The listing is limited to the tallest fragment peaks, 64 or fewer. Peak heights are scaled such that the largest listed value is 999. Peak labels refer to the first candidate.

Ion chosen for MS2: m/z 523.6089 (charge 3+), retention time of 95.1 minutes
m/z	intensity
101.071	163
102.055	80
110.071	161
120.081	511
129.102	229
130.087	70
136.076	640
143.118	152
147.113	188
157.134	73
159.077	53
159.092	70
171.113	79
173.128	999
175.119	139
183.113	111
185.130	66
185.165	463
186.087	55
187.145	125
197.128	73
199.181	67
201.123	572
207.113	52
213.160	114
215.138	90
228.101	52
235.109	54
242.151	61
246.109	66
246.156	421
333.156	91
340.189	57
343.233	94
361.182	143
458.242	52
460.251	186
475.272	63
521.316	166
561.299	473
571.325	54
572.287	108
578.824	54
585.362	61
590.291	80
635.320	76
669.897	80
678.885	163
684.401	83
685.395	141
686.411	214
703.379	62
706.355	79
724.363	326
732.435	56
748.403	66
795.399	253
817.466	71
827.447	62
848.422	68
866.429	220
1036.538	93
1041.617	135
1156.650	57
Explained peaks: 175.119 -> y1 | 246.156 -> y2 | 361.182 -> y3 | 460.251 -> y4 | 561.299 -> y5 | 724.363 -> y6 | 795.399 -> y7 | 866.429 -> y8 | 1036.538 -> y10 | 201.123 -> b2 | 590.291 -> b6 | 703.379 -> b7 | 706.355 -> y6-H2O | 848.422 -> y8-H2O | 183.113 -> b2-H2O | 572.287 -> b6-H2O | 827.447 -> b9-H2O | 173.128 -> a2 | 143.118 -> GL-CO internal | 157.134 -> LA-CO internal | 171.113 -> GL internal | 185.130 -> LA internal | 186.087 -> GQ internal | 207.113 -> AY-CO internal | 235.109 -> AY internal | 242.151 -> GLA internal | 333.156 -> FGQ internal | 101.071 -> immonium Q | 120.081 -> immonium F | 136.076 -> immonium Y
Plausible peptides:
- TVFGQGLAAYTVDAR (99%)
Mods: none
Elemental formula: C70H109N19O22
Precursor error: +3.4 ppm
Intensity explained: 64%
Precursor neutral mass: 1567.805 Da
Residues the ladder does not order: T1-V2, F3-Q5

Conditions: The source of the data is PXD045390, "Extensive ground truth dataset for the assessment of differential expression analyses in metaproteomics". Digestion of the proteins employed trypsin. Instrument and fragmentation method: Orbitrap Exploris 480, HCD.